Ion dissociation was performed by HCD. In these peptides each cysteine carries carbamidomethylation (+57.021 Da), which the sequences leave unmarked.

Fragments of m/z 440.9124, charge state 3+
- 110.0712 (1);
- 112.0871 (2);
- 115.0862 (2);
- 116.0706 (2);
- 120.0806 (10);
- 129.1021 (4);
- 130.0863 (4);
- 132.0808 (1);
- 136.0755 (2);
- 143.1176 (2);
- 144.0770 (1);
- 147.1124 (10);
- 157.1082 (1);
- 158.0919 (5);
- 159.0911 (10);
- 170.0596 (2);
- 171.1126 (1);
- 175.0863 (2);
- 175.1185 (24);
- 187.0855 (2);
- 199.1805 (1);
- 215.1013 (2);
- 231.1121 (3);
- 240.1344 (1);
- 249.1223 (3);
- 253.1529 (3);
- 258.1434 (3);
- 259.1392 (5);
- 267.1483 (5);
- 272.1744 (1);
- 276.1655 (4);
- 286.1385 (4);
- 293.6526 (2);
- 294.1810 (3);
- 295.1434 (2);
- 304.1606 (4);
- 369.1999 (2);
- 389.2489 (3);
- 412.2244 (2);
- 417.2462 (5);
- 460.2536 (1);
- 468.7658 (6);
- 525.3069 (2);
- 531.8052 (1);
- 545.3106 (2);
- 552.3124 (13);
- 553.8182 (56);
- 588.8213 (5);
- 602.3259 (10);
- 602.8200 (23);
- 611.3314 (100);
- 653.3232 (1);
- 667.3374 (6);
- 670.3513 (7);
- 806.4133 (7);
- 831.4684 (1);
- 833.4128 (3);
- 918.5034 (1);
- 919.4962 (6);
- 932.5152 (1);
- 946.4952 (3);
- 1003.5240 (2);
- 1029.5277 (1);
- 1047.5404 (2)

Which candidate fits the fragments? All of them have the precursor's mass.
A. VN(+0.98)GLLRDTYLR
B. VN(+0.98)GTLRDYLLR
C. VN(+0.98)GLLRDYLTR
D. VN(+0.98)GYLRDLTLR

Answer: C

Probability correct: 99%
Explained peaks: {"immonium R-17": 112.0871, "immonium Y": 136.0755, "internal-GL-28": 143.1176, "y1-18": 157.1082, "y1-17": 158.0919, "internal-GL": 171.1126, "y1": 175.1185, "b2": 215.1013, "y2-17": 259.1392, "y2": 276.1655, "internal-N(+0.98)GL": 286.1385, "y3": 389.2489, "y6^2+": 412.2244, "y7-17^2+": 460.2536, "y7^2+": 468.7658, "y8^2+": 525.3069, "y4": 552.3124, "y9^2+": 553.8182, "y10-18^2+": 602.3259, "y10-17^2+": 602.8200, "y10^2+": 611.3314, "y5": 667.3374, "y6-17": 806.4133, "y7-17": 919.4962}